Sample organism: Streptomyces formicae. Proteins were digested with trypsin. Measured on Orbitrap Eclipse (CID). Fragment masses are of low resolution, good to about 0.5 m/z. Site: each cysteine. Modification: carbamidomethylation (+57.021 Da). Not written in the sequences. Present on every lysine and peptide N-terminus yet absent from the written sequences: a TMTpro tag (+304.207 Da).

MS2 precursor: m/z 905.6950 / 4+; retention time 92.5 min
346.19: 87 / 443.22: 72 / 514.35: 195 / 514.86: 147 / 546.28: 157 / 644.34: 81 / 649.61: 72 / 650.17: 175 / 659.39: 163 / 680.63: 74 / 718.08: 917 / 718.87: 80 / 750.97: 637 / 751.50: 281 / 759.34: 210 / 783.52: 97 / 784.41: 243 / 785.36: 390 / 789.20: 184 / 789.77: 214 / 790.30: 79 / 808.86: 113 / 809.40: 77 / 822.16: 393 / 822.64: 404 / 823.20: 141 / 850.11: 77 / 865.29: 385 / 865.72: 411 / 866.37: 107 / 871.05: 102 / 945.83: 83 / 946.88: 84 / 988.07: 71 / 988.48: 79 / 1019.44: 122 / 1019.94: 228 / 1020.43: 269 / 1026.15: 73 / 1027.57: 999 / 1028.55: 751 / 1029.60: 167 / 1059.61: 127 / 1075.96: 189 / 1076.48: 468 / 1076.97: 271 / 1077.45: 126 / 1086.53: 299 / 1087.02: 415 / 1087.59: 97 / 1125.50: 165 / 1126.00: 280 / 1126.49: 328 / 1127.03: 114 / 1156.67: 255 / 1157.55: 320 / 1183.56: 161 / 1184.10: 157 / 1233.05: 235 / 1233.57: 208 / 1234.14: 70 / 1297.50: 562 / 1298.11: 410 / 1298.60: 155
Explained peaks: 346.19 (y3) | 514.35 (y10^2) | 546.28 (y5) | 659.39 (y6) | 808.86 (b12^2) | 865.72 (y16^2) | 945.83 (y17^2 or b14^2) | 1027.57 (y10) | 1028.55 (y10+i) | 1076.48 (b16^2) | 1087.02 (y29^3) | 1126.00 (b17^2) | 1156.67 (y11) | 1233.05 (b19^2) | 1297.50 (b20^2)
Candidate: GQGEAWFAHEAQNCFIVDVEPGDVLTVNGR (prob. 0.90)
Elemental formula: C153[13C]7H240N42[15N]2O50S; Calculated mass: 3618.7486 Da; Explained intensity: 34%; Bond coverage: 10 of 29; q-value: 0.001; Order taken from the database: Q2-Q12, N13-C14, F15-I16, D18-V19, P21-V24, T26-V27, N28-R30